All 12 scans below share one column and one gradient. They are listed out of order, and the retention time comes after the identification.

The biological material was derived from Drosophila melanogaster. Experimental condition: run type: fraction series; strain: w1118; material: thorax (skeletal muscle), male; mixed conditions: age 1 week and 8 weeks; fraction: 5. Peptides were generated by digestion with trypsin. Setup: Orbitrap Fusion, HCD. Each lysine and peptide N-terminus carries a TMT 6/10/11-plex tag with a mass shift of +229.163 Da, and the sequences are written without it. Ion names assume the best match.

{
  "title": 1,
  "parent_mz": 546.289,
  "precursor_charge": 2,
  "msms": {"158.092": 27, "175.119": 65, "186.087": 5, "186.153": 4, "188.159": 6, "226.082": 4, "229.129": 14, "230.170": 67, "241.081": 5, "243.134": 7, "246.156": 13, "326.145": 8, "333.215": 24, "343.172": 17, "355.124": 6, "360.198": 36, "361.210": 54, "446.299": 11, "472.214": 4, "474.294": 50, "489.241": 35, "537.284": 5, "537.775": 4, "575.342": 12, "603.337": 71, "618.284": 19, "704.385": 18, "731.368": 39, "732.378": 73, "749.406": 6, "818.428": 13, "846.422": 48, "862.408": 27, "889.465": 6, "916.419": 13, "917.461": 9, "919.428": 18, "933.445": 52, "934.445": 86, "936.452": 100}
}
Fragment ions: 175.119 [y1 +R], 246.156 [y2 +A], 360.198 [y3 +N], 489.241 [y4 +E], 618.284 [y5 +E], 731.368 [y6 +I], 361.210 [b1 +M], 474.294 [b2 +I], 603.337 [b3 +E], 732.378 [b4 +E], 846.422 [b5 +N], 917.461 [b6 +A], 158.092 [y1-17], 229.129 [y2-17], 343.172 [y3-17], 472.214 [y4-17], 333.215 [a1], 446.299 [a2], 575.342 [a3], 704.385 [a4], 818.428 [a5], 889.465 [a6], 537.284 [parent-18^2], 537.775 [parent-17^2], 186.087 [NA internal], 243.134 [IE internal], 230.170 [cleaved tag]
Top candidate: MIEENAR
Confidence in the match: 99%
Retention time: 31.4 min

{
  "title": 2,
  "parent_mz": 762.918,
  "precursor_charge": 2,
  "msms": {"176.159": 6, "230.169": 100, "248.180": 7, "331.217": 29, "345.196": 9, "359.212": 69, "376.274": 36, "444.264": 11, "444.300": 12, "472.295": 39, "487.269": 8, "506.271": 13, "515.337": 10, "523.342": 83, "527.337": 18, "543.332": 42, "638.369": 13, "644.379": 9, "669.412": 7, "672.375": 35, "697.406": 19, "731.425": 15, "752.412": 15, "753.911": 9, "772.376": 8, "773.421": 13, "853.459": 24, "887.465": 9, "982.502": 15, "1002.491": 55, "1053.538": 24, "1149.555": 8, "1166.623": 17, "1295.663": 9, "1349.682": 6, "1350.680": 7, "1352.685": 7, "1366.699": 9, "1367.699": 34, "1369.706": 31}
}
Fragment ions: 376.274 [y1 +K], 523.342 [y2 +F], 638.369 [y3 +D], 752.412 [y4 +N], 853.459 [y5 +T], 982.502 [y6 +E], 1053.538 [y7 +A], 1166.623 [y8 +L], 359.212 [b1 +E], 472.295 [b2 +L], 543.332 [b3 +A], 672.375 [b4 +E], 773.421 [b5 +T], 887.465 [b6 +N], 1002.491 [b7 +D], 1149.555 [b8 +F], 331.217 [a1], 444.300 [a2], 515.337 [a3], 644.379 [a4], 753.911 [parent-18^2], 230.169 [cleaved tag]
Top candidate: ELAETNDFK
Confidence in the match: 99%
Retention time: 51.6 min

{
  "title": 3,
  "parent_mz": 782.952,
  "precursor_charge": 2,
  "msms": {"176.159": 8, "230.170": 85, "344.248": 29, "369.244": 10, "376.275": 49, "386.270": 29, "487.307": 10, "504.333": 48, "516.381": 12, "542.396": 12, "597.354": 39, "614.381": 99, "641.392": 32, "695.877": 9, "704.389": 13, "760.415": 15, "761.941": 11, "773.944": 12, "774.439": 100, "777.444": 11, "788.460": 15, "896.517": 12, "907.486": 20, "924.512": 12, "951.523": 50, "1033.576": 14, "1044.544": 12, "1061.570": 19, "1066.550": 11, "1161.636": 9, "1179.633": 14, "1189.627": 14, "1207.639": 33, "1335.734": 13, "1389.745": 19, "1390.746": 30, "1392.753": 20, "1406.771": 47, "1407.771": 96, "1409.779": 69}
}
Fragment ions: 376.275 [y1 +K], 504.333 [y2 +Q], 641.392 [y3 +H], 788.460 [y4 +F], 951.523 [y5 +Y], 1066.550 [y6 +D], 1179.633 [y7 +L], 386.270 [b1 +R], 614.381 [b3 +LD], 777.444 [b4 +Y], 924.512 [b5 +F], 1061.570 [b6 +H], 1189.627 [b7 +Q], 487.307 [y2-17], 597.354 [b3-17], 760.415 [b4-17], 907.486 [b5-17], 1044.544 [b6-17], 896.517 [a5], 1033.576 [a6], 1161.636 [a7], 773.944 [parent-18^2], 774.439 [parent-17^2], 230.170 [cleaved tag]
Top candidate: RLDYFHQK
Confidence in the match: 99%
Retention time: 36.4 min

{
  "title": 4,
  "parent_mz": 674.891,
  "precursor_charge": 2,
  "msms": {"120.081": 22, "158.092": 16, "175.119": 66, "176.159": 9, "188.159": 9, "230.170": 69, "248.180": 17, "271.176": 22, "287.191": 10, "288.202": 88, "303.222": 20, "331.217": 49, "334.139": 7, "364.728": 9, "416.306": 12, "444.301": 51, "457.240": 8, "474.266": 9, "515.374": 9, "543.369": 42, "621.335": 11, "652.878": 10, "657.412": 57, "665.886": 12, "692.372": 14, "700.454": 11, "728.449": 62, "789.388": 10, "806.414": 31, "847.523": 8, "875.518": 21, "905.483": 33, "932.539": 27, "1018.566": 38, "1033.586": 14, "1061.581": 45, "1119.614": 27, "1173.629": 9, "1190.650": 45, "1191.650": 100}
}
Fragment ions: 175.119 [y1 +R], 288.202 [y2 +L], 474.266 [y4 +GE], 621.335 [y5 +F], 692.372 [y6 +A], 806.414 [y7 +N], 905.483 [y8 +V], 1018.566 [y9 +L], 331.217 [b1 +T], 444.301 [b2 +L], 543.369 [b3 +V], 657.412 [b4 +N], 728.449 [b5 +A], 875.518 [b6 +F], 932.539 [b7 +G], 1061.581 [b8 +E], 158.092 [y1-17], 271.176 [y2-17], 457.240 [y4-17], 789.388 [y7-17], 303.222 [a1], 416.306 [a2], 515.374 [a3], 700.454 [a5], 847.523 [a6], 1033.586 [a8], 665.886 [parent-18^2], 334.139 [FGE internal], 120.081 [F immonium], 230.170 [cleaved tag]
Top candidate: TLVNAFGELR
Confidence in the match: 99%
Retention time: 84.4 min

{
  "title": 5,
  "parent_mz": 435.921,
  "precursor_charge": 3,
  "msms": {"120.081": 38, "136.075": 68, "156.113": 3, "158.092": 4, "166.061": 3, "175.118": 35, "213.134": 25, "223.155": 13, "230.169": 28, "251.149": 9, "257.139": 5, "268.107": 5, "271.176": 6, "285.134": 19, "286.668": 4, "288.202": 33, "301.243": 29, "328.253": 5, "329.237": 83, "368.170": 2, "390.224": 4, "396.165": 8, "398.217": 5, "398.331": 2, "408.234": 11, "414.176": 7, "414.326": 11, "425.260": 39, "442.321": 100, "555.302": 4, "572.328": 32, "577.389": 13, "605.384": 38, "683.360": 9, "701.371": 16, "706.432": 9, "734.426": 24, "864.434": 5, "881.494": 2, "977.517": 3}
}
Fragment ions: 175.118 [y1 +R], 288.202 [y2 +I], 425.260 [y3 +H], 213.134 [y3^2], 572.328 [y4 +F], 286.668 [y4^2], 701.371 [y5 +E], 864.434 [y6 +Y], 977.517 [y7 +L], 329.237 [b1 +V], 442.321 [b2 +L], 605.384 [b3 +Y], 734.426 [b4 +E], 881.494 [b5 +F], 158.092 [y1-17], 271.176 [y2-17], 408.234 [y3-17], 555.302 [y4-17], 683.360 [y5-18], 301.243 [a1], 414.326 [a2], 577.389 [a3], 706.432 [a4], 223.155 [HI-28 internal], 251.149 [HI internal], 257.139 [FH-28 internal], 285.134 [FH internal], 396.165 [EFH-18 internal], 398.217 [FHI internal], 414.176 [EFH internal], 120.081 [F immonium], 136.075 [Y immonium], 230.169 [cleaved tag]
Top candidate: VLYEFHIR
Confidence in the match: 99%
Retention time: 74.5 min

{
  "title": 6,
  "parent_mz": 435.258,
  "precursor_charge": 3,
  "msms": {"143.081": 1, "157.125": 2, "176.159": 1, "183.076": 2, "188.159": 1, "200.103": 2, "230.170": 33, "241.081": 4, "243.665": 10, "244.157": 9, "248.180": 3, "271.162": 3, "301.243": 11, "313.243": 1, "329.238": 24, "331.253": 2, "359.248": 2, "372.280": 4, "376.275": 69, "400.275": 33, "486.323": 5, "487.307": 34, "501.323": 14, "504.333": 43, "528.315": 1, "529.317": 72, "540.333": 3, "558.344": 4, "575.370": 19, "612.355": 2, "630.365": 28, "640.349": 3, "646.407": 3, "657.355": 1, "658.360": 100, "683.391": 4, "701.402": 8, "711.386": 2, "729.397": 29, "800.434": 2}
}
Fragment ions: 376.275 [y1 +K], 504.333 [y2 +Q], 575.370 [y3 +A], 646.407 [y4 +A], 329.238 [b1 +V], 400.275 [b2 +A], 529.317 [b3 +E], 658.360 [b4 +E], 729.397 [b5 +A], 800.434 [b6 +A], 359.248 [y1-17], 486.323 [y2-18], 487.307 [y2-17], 244.157 [y2-17^2], 558.344 [y3-17], 640.349 [b4-18], 711.386 [b5-18], 301.243 [a1], 372.280 [a2], 501.323 [a3], 630.365 [a4], 701.402 [a5], 143.081 [AA internal], 200.103 [AQ internal], 230.170 [cleaved tag]
Top candidate: VAEEAAQK
Confidence in the match: 99%
Retention time: 31.8 min

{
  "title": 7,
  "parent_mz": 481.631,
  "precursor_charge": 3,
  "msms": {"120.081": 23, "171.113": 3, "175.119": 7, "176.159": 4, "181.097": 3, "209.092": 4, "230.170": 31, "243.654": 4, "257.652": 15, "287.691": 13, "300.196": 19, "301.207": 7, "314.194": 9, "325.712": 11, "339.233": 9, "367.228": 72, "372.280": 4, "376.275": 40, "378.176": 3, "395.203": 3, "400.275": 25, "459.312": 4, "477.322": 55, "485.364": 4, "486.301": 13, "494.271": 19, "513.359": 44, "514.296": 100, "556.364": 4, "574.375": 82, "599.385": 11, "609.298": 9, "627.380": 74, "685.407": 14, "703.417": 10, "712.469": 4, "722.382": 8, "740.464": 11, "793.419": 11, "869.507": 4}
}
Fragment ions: 376.275 [y1 +K], 477.322 [y2 +T], 574.375 [y3 +P], 287.691 [y3^2], 703.417 [y4 +E], 367.228 [b1 +H], 514.296 [b2 +F], 257.652 [b2^2], 627.380 [b3 +L], 314.194 [b3^2], 740.464 [b4 +I], 869.507 [b5 +E], 459.312 [y2-18], 556.364 [y3-18], 685.407 [y4-18], 339.233 [a1], 486.301 [a2], 599.385 [a3], 712.469 [a4], 120.081 [F immonium], 230.170 [cleaved tag]
Top candidate: HFLIEPTK
Confidence in the match: 99%
Likely co-fragmented peptide: AVLHAIDVGYR (3+), giving 175.119 [y1], 395.203 [y3], 400.275 [b2], 494.271 [y4], 513.359 [b3], 609.298 [y5], 722.382 [y6], 793.419 [y7]
Retention time: 58.1 min

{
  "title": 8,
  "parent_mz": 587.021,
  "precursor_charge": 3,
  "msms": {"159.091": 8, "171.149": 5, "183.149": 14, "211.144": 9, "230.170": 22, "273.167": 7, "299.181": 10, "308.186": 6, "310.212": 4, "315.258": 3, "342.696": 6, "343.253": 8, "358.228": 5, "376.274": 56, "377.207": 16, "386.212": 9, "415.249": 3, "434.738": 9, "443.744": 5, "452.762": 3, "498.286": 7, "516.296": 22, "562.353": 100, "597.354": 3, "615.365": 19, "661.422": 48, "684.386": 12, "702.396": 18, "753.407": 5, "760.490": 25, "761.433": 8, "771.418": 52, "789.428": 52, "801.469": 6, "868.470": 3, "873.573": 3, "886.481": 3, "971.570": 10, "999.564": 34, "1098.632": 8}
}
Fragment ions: 376.274 [y1 +K], 562.353 [y2 +W], 661.422 [y3 +V], 760.490 [y4 +V], 873.573 [y5 +I], 358.228 [b1 +Q], 415.249 [b2 +G], 516.296 [b3 +T], 615.365 [b4 +V], 702.396 [b5 +S], 789.428 [b6 +S], 886.481 [b7 +P], 999.564 [b8 +I], 1098.632 [b9 +V], 273.167 [y2-17^2], 498.286 [b3-18], 597.354 [b4-18], 684.386 [b5-18], 771.418 [b6-18], 868.470 [b7-18], 761.433 [a6], 971.570 [a8], 183.149 [PI-28 internal], 211.144 [PI internal], 310.212 [PIV internal], 159.091 [W immonium], 230.170 [cleaved tag]
Top candidate: QGTVSSPIVVWK
Confidence in the match: 99%
Retention time: 90.6 min

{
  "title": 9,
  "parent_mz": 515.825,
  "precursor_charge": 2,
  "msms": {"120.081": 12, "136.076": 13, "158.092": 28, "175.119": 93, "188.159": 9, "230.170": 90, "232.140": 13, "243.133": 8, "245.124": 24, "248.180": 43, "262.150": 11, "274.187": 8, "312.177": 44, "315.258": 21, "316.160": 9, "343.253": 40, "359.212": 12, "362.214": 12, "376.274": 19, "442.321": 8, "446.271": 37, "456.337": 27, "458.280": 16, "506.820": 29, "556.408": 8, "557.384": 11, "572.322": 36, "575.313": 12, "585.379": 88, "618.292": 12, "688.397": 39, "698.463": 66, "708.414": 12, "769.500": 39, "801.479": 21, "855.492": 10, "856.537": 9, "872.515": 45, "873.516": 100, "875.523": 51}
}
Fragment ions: 175.119 [y1 +R], 262.150 [y2 +S], 446.271 [y4 +LA], 575.313 [y5 +E], 688.397 [y6 +L], 343.253 [b1 +L], 456.337 [b2 +L], 585.379 [b3 +E], 698.463 [b4 +L], 769.500 [b5 +A], 856.537 [b6 +S], 158.092 [y1-17], 245.124 [y2-17], 316.160 [y3-17], 315.258 [a1], 557.384 [a3], 506.820 [parent-18^2], 243.133 [LE internal], 230.170 [cleaved tag]
Top candidate: LLELASR
Confidence in the match: 95%
Retention time: 68.0 min

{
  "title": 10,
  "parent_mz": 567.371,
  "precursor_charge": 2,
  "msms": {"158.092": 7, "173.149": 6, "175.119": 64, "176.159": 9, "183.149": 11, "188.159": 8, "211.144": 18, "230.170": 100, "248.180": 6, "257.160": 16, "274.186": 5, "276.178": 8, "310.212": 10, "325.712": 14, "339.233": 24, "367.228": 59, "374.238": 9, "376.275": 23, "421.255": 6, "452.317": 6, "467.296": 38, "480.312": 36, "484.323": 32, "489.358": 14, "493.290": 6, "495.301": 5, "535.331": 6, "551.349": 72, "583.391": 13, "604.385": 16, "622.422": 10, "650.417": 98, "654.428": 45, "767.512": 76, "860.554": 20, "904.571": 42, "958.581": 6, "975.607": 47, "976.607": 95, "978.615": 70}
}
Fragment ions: 175.119 [y1 +R], 274.186 [y2 +V], 484.323 [y4 +PL], 583.391 [y5 +V], 654.428 [y6 +A], 767.512 [y7 +L], 367.228 [b1 +H], 480.312 [b2 +L], 551.349 [b3 +A], 650.417 [b4 +V], 325.712 [b4^2], 374.238 [b5^2 +P], 860.554 [b6 +L], 158.092 [y1-17], 257.160 [y2-17], 467.296 [y4-17], 339.233 [a1], 452.317 [a2], 622.422 [a4], 183.149 [PL-28 internal], 211.144 [PL internal], 310.212 [VPL internal], 230.170 [cleaved tag]
Top candidate: HLAVPLVR
Confidence in the match: 99%
Retention time: 54.8 min

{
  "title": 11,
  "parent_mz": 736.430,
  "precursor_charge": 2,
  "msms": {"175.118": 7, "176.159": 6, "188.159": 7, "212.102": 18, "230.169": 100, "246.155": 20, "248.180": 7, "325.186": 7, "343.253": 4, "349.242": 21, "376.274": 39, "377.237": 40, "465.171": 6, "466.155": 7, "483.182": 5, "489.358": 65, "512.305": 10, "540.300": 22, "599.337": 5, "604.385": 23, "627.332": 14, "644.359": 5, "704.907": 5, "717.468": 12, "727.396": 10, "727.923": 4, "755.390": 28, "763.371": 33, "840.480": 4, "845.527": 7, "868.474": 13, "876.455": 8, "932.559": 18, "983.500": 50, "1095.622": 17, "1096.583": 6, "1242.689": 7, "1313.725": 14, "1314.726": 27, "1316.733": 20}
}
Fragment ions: 376.274 [y1 +K], 489.358 [y2 +L], 604.385 [y3 +D], 717.468 [y4 +I], 845.527 [y5 +Q], 932.559 [y6 +S], 1095.622 [y7 +Y], 377.237 [b1 +F], 540.300 [b2 +Y], 627.332 [b3 +S], 755.390 [b4 +Q], 868.474 [b5 +I], 983.500 [b6 +D], 1096.583 [b7 +L], 349.242 [a1], 512.305 [a2], 599.337 [a3], 727.396 [a4], 840.480 [a5], 727.923 [parent-17^2], 230.169 [cleaved tag]
Top candidate: FYSQIDLK
Confidence in the match: 99%
Retention time: 81.8 min

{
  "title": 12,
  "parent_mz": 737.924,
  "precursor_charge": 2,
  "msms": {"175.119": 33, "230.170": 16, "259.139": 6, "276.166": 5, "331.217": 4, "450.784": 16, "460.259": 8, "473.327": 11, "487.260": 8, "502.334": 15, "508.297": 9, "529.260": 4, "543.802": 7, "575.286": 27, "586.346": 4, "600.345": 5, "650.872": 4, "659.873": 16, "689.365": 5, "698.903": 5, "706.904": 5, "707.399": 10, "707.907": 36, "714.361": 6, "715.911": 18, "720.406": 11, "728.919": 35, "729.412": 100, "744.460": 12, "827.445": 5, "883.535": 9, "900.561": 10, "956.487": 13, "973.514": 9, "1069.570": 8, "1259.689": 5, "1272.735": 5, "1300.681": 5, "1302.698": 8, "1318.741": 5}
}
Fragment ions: 175.119 [y1 +R], 276.166 [y2 +T], 502.334 [y4 +LI], 744.460 [y6 +IE], 900.561 [y7 +R], 450.784 [y7^2], 508.297 [y8^2 +D], 331.217 [b1 +T], 460.259 [b2 +E], 575.286 [b3 +D], 973.514 [b6 +RIE], 487.260 [b6^2], 543.802 [b7^2 +L], 600.345 [b8^2 +I], 650.872 [b9^2 +T], 259.139 [y2-17], 883.535 [y7-17], 714.361 [b4-17], 827.445 [b5-17], 956.487 [b6-17], 1069.570 [b7-17], 728.919 [parent-18^2], 729.412 [parent-17^2], 230.170 [cleaved tag]
Top candidate: TEDRIELITR
Confidence in the match: 99%
Retention time: 43.6 min